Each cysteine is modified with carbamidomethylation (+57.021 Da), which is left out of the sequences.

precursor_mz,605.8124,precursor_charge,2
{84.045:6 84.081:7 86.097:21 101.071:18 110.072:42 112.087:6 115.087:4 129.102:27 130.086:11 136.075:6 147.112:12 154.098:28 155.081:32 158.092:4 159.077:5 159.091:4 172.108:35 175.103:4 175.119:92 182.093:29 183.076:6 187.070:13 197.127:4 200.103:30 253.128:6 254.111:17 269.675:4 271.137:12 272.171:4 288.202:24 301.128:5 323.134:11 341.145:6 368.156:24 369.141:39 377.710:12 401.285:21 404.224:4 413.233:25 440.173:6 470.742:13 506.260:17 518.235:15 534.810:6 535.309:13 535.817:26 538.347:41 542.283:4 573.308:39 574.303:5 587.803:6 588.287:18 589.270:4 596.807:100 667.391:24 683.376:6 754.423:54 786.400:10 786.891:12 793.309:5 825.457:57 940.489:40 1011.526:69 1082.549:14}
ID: QAADASEHLIR
Posterior probability: 0.99
Mass error: +0.0 ppm
Share of listed intensity explained: 74%
Bond coverage: 10 of 10
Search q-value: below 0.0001
Species: Frankia alni
Measured neutral mass: 1209.610 Da
Order not fixed by the main ion series: none
Peak annotations:
{84.045:6 [imm(E-H2O)] 84.081:7 [none] 86.097:21 [imm(L/I)] 101.071:18 [a1] 110.072:42 [imm(H)] 112.087:6 [imm(R-NH3)] 115.087:4 [none] 129.102:27 [none] 130.086:11 [none] 136.075:6 [none] 147.112:12 [none] 154.098:28 [none] 155.081:32 [none] 158.092:4 [y1-NH3] 159.077:5 [internal-AS] 159.091:4 [none] 172.108:35 [a2] 175.103:4 [none] 175.119:92 [y1] 182.093:29 [b2-H2O] 183.076:6 [b2-NH3] 187.070:13 [internal-AD] 197.127:4 [none] 200.103:30 [b2] 253.128:6 [b3-H2O] 254.111:17 [b3-NH3] 269.675:4 [none] 271.137:12 [b3] 272.171:4 [none] 288.202:24 [y2] 301.128:5 [none] 323.134:11 [none] 341.145:6 [none] 368.156:24 [b4-H2O] 369.141:39 [b4-NH3] 377.710:12 [y6^2] 401.285:21 [y3] 404.224:4 [y7-H2O^2] 413.233:25 [y7^2] 440.173:6 [b5-NH3] 470.742:13 [y8^2] 506.260:17 [y9^2] 518.235:15 [none] 534.810:6 [none] 535.309:13 [none] 535.817:26 [none] 538.347:41 [y4] 542.283:4 [none] 573.308:39 [none] 574.303:5 [none] 587.803:6 [none] 588.287:18 [none] 589.270:4 [none] 596.807:100 [prec-H2O^2] 667.391:24 [y5] 683.376:6 [none] 754.423:54 [y6] 786.400:10 [none] 786.891:12 [none] 793.309:5 [b8-NH3] 825.457:57 [y7] 940.489:40 [y8] 1011.526:69 [y9] 1082.549:14 [y10]}

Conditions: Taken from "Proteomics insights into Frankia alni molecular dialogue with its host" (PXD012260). Sample from Frankia alni ACN14a. Experimental condition: strain: ACN14a. Proteins were subjected to digestion with trypsin. Data were collected on Q Exactive.